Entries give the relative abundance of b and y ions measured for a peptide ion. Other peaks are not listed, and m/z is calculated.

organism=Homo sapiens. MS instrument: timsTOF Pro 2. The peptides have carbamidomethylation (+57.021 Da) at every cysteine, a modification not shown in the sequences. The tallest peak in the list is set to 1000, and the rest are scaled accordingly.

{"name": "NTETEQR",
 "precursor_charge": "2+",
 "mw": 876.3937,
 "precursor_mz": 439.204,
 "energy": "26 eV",
 "peak_list": [[303.178, 1000, "y2"], [533.268, 839, "y4"], [662.310, 564, "y5"], [763.358, 468, "y6"], [432.220, 161, "y3"]]}

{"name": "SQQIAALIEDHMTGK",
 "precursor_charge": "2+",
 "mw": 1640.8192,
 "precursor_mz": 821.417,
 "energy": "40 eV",
 "peak_list": [[344.156, 1000, "b3"], [457.241, 687, "b4"], [528.278, 448, "b5"], [216.098, 425, "b2"], [817.351, 403, "y7"], [930.435, 381, "y8"], [573.281, 351, "y5"], [436.222, 306, "y4"], [599.315, 276, "b6"], [204.134, 261, "y2"], [712.399, 224, "b7"], [1043.519, 187, "y9"], [305.182, 179, "y3"], [688.308, 179, "y6"], [1114.556, 164, "y10"], [1069.552, 157, "b10"], [1298.677, 90, "y12"], [1185.593, 75, "y11"]]}

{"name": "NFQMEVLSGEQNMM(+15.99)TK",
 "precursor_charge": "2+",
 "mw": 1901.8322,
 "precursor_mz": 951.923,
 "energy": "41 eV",
 "peak_list": [[650.260, 1000, "b5"], [640.279, 879, "y5"], [954.402, 672, "y8"], [768.338, 500, "y6"], [521.218, 448, "b4"], [1041.434, 431, "y9"], [1154.518, 431, "y10"], [395.196, 414, "y3"], [390.177, 396, "b3"], [862.413, 396, "b7"], [949.445, 362, "b8"], [749.329, 224, "b6"]]}

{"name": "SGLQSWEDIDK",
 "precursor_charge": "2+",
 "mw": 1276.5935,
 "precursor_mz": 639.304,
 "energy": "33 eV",
 "peak_list": [[892.405, 1000, "y7"], [490.251, 428, "y4"], [805.373, 416, "y6"], [375.224, 364, "y3"], [1020.463, 330, "y8"], [262.140, 295, "y2"], [619.293, 266, "y5"], [473.235, 260, "b5"], [258.145, 202, "b3"], [788.357, 168, "b7"], [386.203, 133, "b4"], [903.384, 58, "b8"]]}

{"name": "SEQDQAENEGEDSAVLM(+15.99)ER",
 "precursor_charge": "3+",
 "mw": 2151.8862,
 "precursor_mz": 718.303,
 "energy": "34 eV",
 "peak_list": [[451.197, 1000, "y3"], [734.387, 960, "y6"], [663.349, 787, "y5"], [561.758, 720, "y10(2+)"], [304.162, 693, "y2"], [626.280, 667, "y11(2+)"], [533.248, 626, "y9(2+)"], [1065.488, 586, "y9"], [783.341, 520, "y14(2+)"], [460.167, 480, "b4"], [564.281, 453, "y4"], [659.263, 360, "b6"], [821.419, 360, "y7"], [1031.391, 293, "b9"], [788.306, 267, "b7"], [936.445, 187, "y8"], [1419.514, 147, "b13"], [588.226, 133, "b5"]]}

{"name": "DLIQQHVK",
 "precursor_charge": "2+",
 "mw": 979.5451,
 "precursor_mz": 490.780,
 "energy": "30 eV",
 "peak_list": [[639.357, 1000, "y5"], [246.181, 973, "y2"], [511.299, 573, "y4"], [383.240, 147, "y3"], [752.441, 133, "y6"]]}

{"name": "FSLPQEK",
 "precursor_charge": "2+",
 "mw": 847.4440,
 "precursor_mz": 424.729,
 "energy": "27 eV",
 "peak_list": [[501.267, 1000, "y4"], [573.303, 250, "b5"], [276.155, 225, "y2"], [404.214, 221, "y3"], [614.351, 217, "y5"], [701.383, 108, "y6"]]}

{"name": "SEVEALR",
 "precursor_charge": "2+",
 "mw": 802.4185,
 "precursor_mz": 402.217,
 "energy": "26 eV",
 "peak_list": [[587.351, 1000, "y5"], [488.283, 606, "y4"], [359.240, 218, "y3"], [217.082, 194, "b2"], [716.394, 156, "y6"], [288.203, 144, "y2"]]}